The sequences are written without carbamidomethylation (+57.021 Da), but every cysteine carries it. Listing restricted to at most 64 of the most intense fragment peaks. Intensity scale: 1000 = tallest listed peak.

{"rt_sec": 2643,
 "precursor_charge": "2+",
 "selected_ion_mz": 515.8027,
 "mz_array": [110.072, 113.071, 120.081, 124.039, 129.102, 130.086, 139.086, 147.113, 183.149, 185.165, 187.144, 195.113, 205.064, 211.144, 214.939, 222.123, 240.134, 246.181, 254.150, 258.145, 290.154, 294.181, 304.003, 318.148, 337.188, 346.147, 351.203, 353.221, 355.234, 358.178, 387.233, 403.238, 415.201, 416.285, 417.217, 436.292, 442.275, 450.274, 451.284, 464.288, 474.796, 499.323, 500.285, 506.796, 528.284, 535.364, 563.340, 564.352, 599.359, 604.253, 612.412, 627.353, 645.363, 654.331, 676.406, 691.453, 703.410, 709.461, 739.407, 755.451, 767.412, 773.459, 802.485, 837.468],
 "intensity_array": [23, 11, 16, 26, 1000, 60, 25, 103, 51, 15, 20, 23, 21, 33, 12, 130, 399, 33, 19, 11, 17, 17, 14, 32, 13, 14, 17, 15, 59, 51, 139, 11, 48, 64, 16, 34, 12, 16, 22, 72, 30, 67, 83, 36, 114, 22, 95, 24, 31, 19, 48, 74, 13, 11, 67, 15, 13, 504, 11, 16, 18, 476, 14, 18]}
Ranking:
* EKPLM(+15.99)GLVK: firm, 99%
Mods: oxidation on M5
Elemental formula: C46H83N11O13S
Calculated monoisotopic mass: 1029.5893 Da
Error: +1.5 ppm
Bonds covered: 6 of 8
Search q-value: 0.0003
From protein: Co-chaperonin GroES (groES, A0AAI8QI61)
Protein positions: 33-41
Protein's organism: Helicobacter cinaedi
Observed mass: 1029.591 Da
Residues whose order the peaks leave open: L4-M5, G6-L7
Ion assignments:
y1-H2O: 129.102
y1-NH3: 130.086
y1: 147.113
b2-H2O: 240.134
y2: 246.181
b2: 258.145
int(LM(+15.99)G): 318.148
b3-H2O: 337.188
y7-CH4SO++: 355.234
int(PLM(+15.99)): 358.178
y7++: 387.233
int(PLM(+15.99)G): 415.201
y4: 416.285
int(M(+15.99)GLV): 417.217
b4-H2O: 450.274
y8++: 451.284
y5-CH4SO: 499.323
parent-H2O++: 506.796
int(PLM(+15.99)GL): 528.284
y6-CH4SO: 612.412
int(PLM(+15.99)GLV): 627.353
b6-H2O: 654.331
y6: 676.406
y7-CH4SO: 709.461
b7-H2O: 767.412
y7: 773.459

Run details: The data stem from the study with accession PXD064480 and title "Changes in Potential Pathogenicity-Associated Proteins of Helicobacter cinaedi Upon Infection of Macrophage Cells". The sample was prepared from Helicobacter cinaedi CCUG 18818 = ATCC BAA-847. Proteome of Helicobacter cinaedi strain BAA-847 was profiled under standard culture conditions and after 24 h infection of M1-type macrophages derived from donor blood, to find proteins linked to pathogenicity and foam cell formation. The sample: strain: ATCC BAA-847. Protease used: trypsin. Recorded on Q Exactive HF.